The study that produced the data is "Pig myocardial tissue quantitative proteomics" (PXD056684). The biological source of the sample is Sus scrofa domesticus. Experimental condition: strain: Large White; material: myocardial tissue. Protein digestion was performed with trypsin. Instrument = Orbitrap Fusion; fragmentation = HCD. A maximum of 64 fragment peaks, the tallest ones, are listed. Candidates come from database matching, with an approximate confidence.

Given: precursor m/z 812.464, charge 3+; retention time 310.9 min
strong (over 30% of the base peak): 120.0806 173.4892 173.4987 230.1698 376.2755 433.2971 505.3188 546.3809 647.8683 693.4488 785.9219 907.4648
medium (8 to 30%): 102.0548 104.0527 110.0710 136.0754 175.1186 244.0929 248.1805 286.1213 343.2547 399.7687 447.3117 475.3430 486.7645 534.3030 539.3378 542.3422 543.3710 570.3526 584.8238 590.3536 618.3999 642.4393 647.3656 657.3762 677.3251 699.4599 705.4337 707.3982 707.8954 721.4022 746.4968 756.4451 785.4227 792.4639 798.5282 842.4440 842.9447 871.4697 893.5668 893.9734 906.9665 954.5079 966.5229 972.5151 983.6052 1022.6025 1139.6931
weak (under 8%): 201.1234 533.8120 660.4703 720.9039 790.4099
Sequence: (tmt)-AIENVDTLTNLESLFLGK(tmt) (confidence 0.99)
PTMs: a TMT 6/10/11-plex tag on the N-terminus and a TMT 6/10/11-plex tag on K18
Formula: C104[13C]8H185N23[15N]2O34
Monoisotopic mass: 2434.3725 Da
Matched intensity: 42%
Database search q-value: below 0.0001
Measured neutral mass: 2434.370 Da
Residues the ladder does not order: A1-N4, L8-L11, S13-L14
Peak annotations:
  376.2755 y_1 +K(tmt)
  433.2971 y_2 +G
  546.3809 y_3 +L
  693.4488 y_4 +F
  893.5668 y_6 +SL
  1022.6025 y_7 +E
  657.3762 b_4
  756.4451 b_5 +V
  871.4697 b_6 +D
  972.5151 b_7 +T
  954.5079 b_7-H2O
  102.0548 imm E
  120.0806 imm F
  230.1698 intact tag
Likely co-fragmented peptide: (tmt)-ITVVGVGQVGMAC(cam)AISILGK(tmt) (3+, m/z 811.14): b_3 543.3710, b_4 642.4393, b_5 699.4599, y_5 746.4968, b_6 798.5282, b_8 983.6052, b_10 1139.6931